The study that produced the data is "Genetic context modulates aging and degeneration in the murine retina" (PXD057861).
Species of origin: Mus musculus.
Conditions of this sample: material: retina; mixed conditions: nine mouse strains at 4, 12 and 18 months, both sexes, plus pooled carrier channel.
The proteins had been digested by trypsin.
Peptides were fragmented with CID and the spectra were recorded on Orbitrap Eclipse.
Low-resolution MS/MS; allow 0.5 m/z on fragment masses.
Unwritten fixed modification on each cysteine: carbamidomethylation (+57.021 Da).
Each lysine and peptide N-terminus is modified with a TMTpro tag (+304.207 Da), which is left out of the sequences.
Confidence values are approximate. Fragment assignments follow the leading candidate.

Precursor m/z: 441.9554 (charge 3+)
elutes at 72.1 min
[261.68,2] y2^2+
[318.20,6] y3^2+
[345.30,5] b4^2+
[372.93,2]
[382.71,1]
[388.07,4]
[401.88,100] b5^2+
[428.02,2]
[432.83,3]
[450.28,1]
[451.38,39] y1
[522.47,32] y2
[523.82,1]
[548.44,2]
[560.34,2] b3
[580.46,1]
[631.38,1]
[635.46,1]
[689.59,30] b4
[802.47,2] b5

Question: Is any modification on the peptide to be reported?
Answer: No modifications to list.

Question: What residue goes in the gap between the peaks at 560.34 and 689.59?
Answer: Difference 129.25, in line with glutamate (E) (residue mass 129.04).

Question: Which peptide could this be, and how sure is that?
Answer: ALAEIAK
Estimated confidence: 95%

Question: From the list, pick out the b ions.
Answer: b3, b4 and b5.

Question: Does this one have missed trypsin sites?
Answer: Missed cleavages: none.

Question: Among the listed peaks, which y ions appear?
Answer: y1, y2 and y3.